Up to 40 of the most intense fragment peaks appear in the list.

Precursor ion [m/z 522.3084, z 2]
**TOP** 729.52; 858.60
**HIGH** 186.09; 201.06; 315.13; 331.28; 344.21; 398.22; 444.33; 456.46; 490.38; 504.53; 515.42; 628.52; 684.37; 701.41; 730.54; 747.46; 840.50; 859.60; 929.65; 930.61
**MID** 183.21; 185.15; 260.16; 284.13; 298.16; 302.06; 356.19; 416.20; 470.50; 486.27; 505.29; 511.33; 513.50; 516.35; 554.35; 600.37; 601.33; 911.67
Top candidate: (carb)-AAETLAIALK, probability 0.60; alternatively another sequence or form, probability 0.40
Peak assignments: 729.52 y(7)+ | 858.60 y(8)+ | 515.42 y(5)+ | 628.52 y(6)+ | 730.54 y(7)+ isotope | 929.65 y(9)+ | 331.28 y(3)+ | 186.09 b(2)+ | 859.60 y(8)+ isotope | 930.61 y(9)+ isotope | 444.33 y(4)+ | 398.22 b(4)-H2O+ | 315.13 b(3)+ | 260.16 y(2)+ | 600.37 b(6)+ | 513.50 precursor-H2O++ | 516.35 y(5)+ isotope | 511.33 b(5)-H2O+ | 416.20 b(4)+

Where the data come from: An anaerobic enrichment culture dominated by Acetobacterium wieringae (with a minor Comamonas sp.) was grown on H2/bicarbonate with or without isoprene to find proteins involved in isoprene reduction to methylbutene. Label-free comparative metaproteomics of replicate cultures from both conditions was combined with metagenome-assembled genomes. Sample conditions: organism: enrichment culture (Acetobacterium wieringae and Comamonas sp.); material: cells; medium: H2/bicarbonate minimal medium; treatment: no isoprene; time: 10 days. Proteolysis was carried out with trypsin. Measured on Orbitrap Fusion Lumos (HCD). Expect fragment mass errors of up to 0.5 m/z.